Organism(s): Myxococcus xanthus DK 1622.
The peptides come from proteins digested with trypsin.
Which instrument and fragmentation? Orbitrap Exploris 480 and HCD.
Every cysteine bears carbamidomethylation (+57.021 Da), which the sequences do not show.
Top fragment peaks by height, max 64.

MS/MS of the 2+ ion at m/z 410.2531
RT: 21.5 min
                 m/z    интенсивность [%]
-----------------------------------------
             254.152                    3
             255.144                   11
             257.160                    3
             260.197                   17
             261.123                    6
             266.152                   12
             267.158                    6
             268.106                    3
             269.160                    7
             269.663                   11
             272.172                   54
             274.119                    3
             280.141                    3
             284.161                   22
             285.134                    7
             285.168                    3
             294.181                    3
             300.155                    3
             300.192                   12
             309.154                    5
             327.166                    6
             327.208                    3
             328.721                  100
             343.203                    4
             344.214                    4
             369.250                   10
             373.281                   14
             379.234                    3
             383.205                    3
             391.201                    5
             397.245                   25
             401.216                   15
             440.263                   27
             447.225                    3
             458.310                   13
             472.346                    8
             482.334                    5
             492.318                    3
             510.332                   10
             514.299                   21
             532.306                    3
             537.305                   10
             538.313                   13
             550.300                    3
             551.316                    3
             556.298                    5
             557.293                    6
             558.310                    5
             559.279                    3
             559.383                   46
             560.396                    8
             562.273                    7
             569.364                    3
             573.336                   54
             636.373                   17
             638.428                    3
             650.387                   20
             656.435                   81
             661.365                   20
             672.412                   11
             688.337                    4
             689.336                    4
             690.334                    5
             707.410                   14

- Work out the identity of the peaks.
  - 328.721: y6²⁺
- 656.435: y6
- 559.383: y5
- 397.245: int. PSVI
- 284.161: int. PSV
- 260.197: y2
- 373.281: y3
- 266.152: int. PSV-H2O
- 300.192: int. SVI
- 510.332: int. PSVIL
- 472.346: y4
- 261.123: b2
- 638.428: y6-H2O
- 447.225: b4

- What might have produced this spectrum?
  YPSVILK (0.99)

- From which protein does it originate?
  FeS assembly protein SufB (sufB, Q1DD60), residues 312 to 318.